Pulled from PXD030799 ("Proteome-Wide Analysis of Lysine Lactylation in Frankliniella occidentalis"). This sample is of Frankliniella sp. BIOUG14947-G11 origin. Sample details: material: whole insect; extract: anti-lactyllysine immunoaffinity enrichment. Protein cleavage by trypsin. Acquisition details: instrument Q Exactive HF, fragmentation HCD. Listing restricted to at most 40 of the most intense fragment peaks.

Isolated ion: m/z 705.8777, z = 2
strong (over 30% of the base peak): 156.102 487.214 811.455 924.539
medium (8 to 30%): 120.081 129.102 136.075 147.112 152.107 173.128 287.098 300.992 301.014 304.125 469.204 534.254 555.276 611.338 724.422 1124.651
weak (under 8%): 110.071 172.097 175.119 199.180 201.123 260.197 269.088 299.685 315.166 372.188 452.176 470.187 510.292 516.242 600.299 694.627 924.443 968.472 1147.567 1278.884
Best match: DGNK[+72.0211]ISITSYIK (confidence 0.90)
PTMs: lactylation on K4
Formula: C62H103N15O22
Precursor error: +0.5 ppm
Order taken from the database: D1-N3, S9-Y10
Identified fragments:
| m/z | ion |
|---|---|
| 811.455 | y7+ |
| 924.539 | y8+ |
| 487.214 | b4+ |
| 147.112 | y1+ |
| 611.338 | y5+ |
| 1124.651 | y9+ |
| 724.422 | y6+ |
| 469.204 | b4-H2O+ |
| 136.075 | imm(Y) |
| 173.128 | IS-CO internal |
| 287.098 | b3+ |
| 129.102 | y1-H2O+ |
| 510.292 | y4+ |
| 269.088 | b3-H2O+ |
| 260.197 | y2+ |
| 470.187 | b4-NH3+ |
| 600.299 | b5+ |
| 372.188 | GNK[+72.0211] internal |
| 201.123 | IS internal |
| 315.166 | NK[+72.0211] internal |